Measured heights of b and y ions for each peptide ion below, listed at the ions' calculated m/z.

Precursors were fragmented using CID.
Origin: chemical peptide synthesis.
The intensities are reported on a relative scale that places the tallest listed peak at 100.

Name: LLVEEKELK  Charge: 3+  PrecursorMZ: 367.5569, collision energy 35
227.175 10 b2
260.197 6 y2
323.692 5 y5++
388.213 1 y6++
421.237 2 b7++
437.748 100 y7++
455.286 1 b4
494.290 34 y8++
646.377 2 y5

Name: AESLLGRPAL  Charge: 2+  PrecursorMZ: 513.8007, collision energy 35
201.087 26 b2
203.139 3 y2
288.119 16 b3
300.192 100 y3
313.703 3 y6++
364.208 4 b7++
370.245 1 y7++
401.203 35 b4
412.735 5 b8++
413.761 25 y8++
448.253 28 b9++
456.293 22 y4
478.282 11 y9++
571.309 9 b6
626.398 90 y6
727.410 96 b7
739.482 14 y7
824.462 1 b8
826.515 45 y8
895.500 6 b9

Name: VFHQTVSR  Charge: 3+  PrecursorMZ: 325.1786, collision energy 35
175.119 4 y1
247.144 6 b2
256.634 2 b4++
262.151 25 y2
295.666 5 y5++
307.158 52 b5++
356.692 6 b6++
361.219 10 y3
364.196 27 y6++
384.203 5 b3
400.208 2 b7++
437.730 100 y7++
462.267 4 y4
590.326 2 y5
613.309 2 b5

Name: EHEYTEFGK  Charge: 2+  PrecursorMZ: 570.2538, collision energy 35
204.134 8 y2
267.109 21 b2
351.203 32 y3
395.156 32 b6++
396.151 16 b3
480.245 13 y4
497.201 2 b8++
505.733 31 y8++
559.215 4 b4
581.293 27 y5
660.262 1 b5
744.356 50 y6
789.305 11 b6
873.399 100 y7
936.373 4 b7
993.395 5 b8

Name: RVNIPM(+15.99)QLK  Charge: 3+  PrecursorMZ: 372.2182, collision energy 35
147.113 4 y1
185.614 2 b3++
242.156 3 b4++
256.177 3 b2
260.197 1 y2
290.682 2 b5++
316.675 100 y5++
364.200 4 b6++
370.220 1 b3
388.255 3 y3
428.229 3 b7++
483.304 49 b4
484.771 12 b8++
535.291 7 y4
632.344 56 y5

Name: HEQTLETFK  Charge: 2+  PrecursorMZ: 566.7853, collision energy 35
267.109 46 b2
294.181 11 y2
395.229 42 y3
420.198 2 b7++
496.215 5 b4
524.271 13 y4
609.299 13 b5
637.356 10 y5
738.342 68 b6
839.389 20 b7
866.462 100 y7
986.458 19 b8
995.504 80 y8

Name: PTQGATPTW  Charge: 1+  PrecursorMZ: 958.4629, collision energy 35
306.145 4 y2
327.166 15 b3
384.188 7 b4
403.198 35 y3
455.225 11 b5
504.245 42 y4
556.273 100 b6
632.304 9 y6
653.325 9 b7
754.373 44 b8
760.362 25 y7
861.410 7 y8

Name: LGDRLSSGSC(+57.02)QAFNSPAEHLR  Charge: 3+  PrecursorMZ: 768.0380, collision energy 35
286.140 3 b3
288.203 6 y2
313.174 1 y5++
361.701 16 y6++
405.217 10 y7++
425.262 17 y3
437.225 3 b9++
442.241 9 b4
462.238 7 y8++
517.240 4 b10++
535.773 24 y9++
554.305 14 y4
555.325 14 b5
571.291 16 y10++
581.269 19 b11++
616.788 44 b12++
625.342 16 y5
635.320 8 y11++
642.357 13 b6
690.322 20 b13++
715.336 14 y12++
722.394 100 y6
729.389 16 b7
747.344 34 b14++
758.852 51 y13++
786.410 7 b8
787.362 6 y14++
790.860 15 b15++
809.426 58 y7
830.878 2 y15++
839.386 4 b16++
873.442 14 b9
874.905 9 b17++
923.469 75 y8
930.937 7 y17++
939.426 9 b18++
1007.955 14 b19++
1008.987 13 y18++
1033.473 15 b10
1064.497 31 b20++
1066.500 6 y19++
1070.538 43 y9
1095.011 3 y20++
1141.575 16 y10
1161.532 15 b11
1232.569 26 b12
1269.633 3 y11
1379.637 10 b13
1493.680 8 b14
1580.712 4 b15

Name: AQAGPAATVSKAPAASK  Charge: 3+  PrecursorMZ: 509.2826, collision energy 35
200.103 13 b2
271.140 5 b3
328.162 1 b4
480.280 3 y10++
599.843 10 y13++
628.354 23 y14++
663.872 100 y15++

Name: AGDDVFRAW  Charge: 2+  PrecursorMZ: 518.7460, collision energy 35
205.097 9 y1
244.093 5 b3
276.134 10 y2
359.120 13 b4
416.701 2 b8++
432.235 20 y3
454.717 6 y7++
458.188 34 b5
483.227 12 y8++
579.304 100 y4
605.257 8 b6
678.372 19 y5
761.358 19 b7
793.399 10 y6
832.395 26 b8
908.426 5 y7
965.448 1 y8